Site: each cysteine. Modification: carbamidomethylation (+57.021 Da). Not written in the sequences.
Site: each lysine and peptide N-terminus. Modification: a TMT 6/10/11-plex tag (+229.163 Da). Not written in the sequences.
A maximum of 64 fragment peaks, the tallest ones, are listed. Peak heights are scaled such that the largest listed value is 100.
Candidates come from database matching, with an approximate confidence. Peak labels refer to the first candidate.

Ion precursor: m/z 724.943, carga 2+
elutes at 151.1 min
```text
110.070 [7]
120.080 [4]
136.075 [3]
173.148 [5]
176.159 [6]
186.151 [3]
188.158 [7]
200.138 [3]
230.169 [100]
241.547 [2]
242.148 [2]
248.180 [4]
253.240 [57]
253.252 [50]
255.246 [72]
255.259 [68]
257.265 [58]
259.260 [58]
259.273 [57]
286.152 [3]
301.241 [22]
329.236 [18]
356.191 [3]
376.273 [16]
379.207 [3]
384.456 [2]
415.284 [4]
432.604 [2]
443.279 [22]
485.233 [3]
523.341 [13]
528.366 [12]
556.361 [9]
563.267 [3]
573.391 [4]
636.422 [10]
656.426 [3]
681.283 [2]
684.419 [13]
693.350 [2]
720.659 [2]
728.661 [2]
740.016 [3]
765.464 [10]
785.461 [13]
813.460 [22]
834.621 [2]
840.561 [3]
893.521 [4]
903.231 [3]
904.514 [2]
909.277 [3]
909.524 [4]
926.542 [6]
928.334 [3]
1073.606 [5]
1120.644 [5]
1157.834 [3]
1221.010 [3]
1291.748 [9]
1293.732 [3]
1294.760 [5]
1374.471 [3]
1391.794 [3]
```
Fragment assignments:
  376.273 y1 +K
  523.341 y2 +F
  636.422 y3 +L
  765.464 y4 +E
  893.521 y5 +Q
  1120.644 y7 +NL
  329.236 b1 +V
  443.279 b2 +N
  556.361 b3 +L
  684.419 b4 +Q
  813.460 b5 +E
  926.542 b6 +L
  1073.606 b7 +F
  909.524 b6-NH3
  301.241 a1
  415.284 a2
  528.366 a3
  656.426 a4
  785.461 a5
  356.191 NLQ internal
  485.233 NLQE internal
  120.080 F immonium
  230.169 whole tag
What it could be:
1. VNLQELFK, 99%
Bond coverage: 7 of 7 | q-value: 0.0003 | Protein: Peroxiredoxin-5, mitochondrial (MGAL_10B029447, A0A8B6E4T6) | Measured neutral mass: 1447.871 Da

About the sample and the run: Sample origin: Mytilus galloprovincialis. Sample details: material: oocytes; multiplexed conditions: seawater control, DMSO 1.5 M, ethylene glycol 1.5 M, each cryoprotectant with flash freezing or monitored slow freezing; fraction: 7. Proteolysis: trypsin. Instrument used: LTQ Orbitrap Elite.